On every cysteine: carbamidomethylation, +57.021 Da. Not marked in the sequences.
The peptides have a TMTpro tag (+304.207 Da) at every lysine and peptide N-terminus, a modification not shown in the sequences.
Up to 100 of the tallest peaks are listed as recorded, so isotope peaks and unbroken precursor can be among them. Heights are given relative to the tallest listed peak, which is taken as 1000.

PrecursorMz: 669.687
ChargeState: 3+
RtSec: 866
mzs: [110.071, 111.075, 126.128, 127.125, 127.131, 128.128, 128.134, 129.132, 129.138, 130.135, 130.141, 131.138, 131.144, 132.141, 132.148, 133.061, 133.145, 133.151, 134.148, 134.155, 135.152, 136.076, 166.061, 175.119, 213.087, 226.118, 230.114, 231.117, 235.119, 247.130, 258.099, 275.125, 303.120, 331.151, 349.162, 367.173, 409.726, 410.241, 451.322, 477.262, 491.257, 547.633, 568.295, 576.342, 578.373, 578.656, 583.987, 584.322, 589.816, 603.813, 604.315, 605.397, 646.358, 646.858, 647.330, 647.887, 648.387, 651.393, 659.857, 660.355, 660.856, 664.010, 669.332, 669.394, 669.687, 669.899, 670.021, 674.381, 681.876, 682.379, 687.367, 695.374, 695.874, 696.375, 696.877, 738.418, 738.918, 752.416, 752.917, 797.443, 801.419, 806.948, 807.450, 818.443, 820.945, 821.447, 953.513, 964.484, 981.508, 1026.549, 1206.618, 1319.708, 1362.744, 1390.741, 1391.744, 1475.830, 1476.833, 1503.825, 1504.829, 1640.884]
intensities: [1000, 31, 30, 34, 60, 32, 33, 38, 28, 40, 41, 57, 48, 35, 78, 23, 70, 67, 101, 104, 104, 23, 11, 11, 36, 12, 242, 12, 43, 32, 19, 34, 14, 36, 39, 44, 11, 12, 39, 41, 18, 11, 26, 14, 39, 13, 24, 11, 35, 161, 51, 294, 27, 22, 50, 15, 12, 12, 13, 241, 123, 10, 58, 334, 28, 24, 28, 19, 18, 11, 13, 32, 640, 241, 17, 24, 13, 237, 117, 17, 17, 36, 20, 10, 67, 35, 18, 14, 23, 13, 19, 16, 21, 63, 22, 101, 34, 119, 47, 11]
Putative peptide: RDQNYPGAIAIHHPN (confidence 99%)
Modifications: only the fixed ones
Elemental formula: C82[13C]7H136N26[15N]2O25
Calculated monoisotopic mass: 2006.0407 Da
Neutral mass: 2006.039 Da
Peptide ends: one end was not made by the enzyme
Order not fixed by the main ion series: R1-D2, Q3-N4, P6-G7, P14-N15
Assigned peaks:
| m/z | ion |
|---|---|
| 110.071 | imm. H |
| 111.075 | imm. H M+1 |
| 126.128 | tag reporter |
| 127.125 | tag reporter |
| 127.131 | tag reporter |
| 128.128 | tag reporter |
| 128.134 | tag reporter |
| 129.132 | tag reporter |
| 129.138 | tag reporter |
| 130.135 | tag reporter |
| 130.141 | tag reporter |
| 131.138 | tag reporter |
| 131.144 | tag reporter |
| 132.141 | tag reporter |
| 132.148 | tag reporter |
| 133.145 | tag reporter |
| 133.151 | tag reporter |
| 134.148 | tag reporter |
| 134.155 | tag reporter |
| 135.152 | tag reporter |
| 136.076 | imm. Y |
| 213.087 | y2-NH3 |
| 226.118 | internal PGA |
| 230.114 | y2 |
| 231.117 | y2 M+1 |
| 235.119 | internal HP |
| 247.130 | internal HH-CO |
| 275.125 | internal HH |
| 349.162 | y3-H2O |
| 367.173 | y3 |
| 409.726 | b4(2+) |
| 410.241 | internal PGAIA |
| 491.257 | b5(2+) |
| 568.295 | b7(2+) |
| 576.342 | b2 |
| 603.813 | b8(2+) |
| 604.315 | b8(2+) M+1 |
| 660.355 | b9(2+) |
| 660.856 | b9(2+) M+1 |
| 664.010 | precursor-NH3(3+) |
| 669.687 | precursor(3+) |
| 670.021 | precursor(3+) M+1 |
| 695.874 | b10(2+) |
| 696.375 | b10(2+) M+1 |
| 696.877 | b10(2+) M+2 |
| 752.416 | b11(2+) |
| 752.917 | b11(2+) M+1 |
| 801.419 | b4-NH3 |
| 818.443 | b4 |
| 820.945 | b12(2+) |
| 821.447 | b12(2+) M+1 |
| 953.513 | a5 |
| 964.484 | b5-NH3 |
| 981.508 | b5 |
| 1026.549 | y10 |
| 1206.618 | b8 |
| 1319.708 | b9 |
| 1362.744 | a10 |
| 1390.741 | b10 |
| 1391.744 | b10 M+1 |
| 1475.830 | a11 |
| 1476.833 | a11 M+1 |
| 1503.825 | b11 |
| 1504.829 | b11 M+1 |
| 1640.884 | b12 |

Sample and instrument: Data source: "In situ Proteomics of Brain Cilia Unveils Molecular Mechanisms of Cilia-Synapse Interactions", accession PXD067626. Sample origin: Mus musculus. Recorded for this sample: extract: streptavidin-enriched biotinylated proteins; fraction: fraction 5. Protease for the digest: trypsin. Tandem mass spectra were obtained by HCD.